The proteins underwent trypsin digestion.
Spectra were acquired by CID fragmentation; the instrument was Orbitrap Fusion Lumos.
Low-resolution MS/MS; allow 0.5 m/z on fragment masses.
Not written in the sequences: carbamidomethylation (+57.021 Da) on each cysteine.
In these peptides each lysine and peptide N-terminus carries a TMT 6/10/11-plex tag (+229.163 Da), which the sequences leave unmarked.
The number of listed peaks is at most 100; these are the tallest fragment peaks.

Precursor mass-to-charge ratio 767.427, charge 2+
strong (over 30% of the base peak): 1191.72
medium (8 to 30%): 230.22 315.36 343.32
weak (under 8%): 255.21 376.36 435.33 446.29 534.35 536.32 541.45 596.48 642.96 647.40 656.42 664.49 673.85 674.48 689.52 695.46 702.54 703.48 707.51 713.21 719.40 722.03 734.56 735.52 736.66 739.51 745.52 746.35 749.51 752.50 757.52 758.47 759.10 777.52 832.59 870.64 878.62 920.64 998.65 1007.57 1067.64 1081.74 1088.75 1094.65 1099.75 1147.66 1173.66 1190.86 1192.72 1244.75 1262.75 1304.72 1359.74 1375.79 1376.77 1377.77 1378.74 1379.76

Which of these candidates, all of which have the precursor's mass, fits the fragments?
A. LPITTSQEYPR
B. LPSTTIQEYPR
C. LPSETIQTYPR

C fits best.

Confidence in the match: 0.99
Marked peaks: 435.33 is y3+ +YPR; 878.62 is y7+; 1007.57 is y8+ +E; 1094.65 is y9+ +S; 1191.72 is y10+ +P; 343.32 is b1+ +L; 656.42 is b4+ +PSE; 757.52 is b5+ +T; 870.64 is b6+ +I; 998.65 is b7+ +Q; 1099.75 is b8+ +T; 1262.75 is b9+ +Y; 1244.75 is b9-H2O+; 315.36 is a1+; 758.47 is precursor-H2O++; 1192.72 is y10+ isotope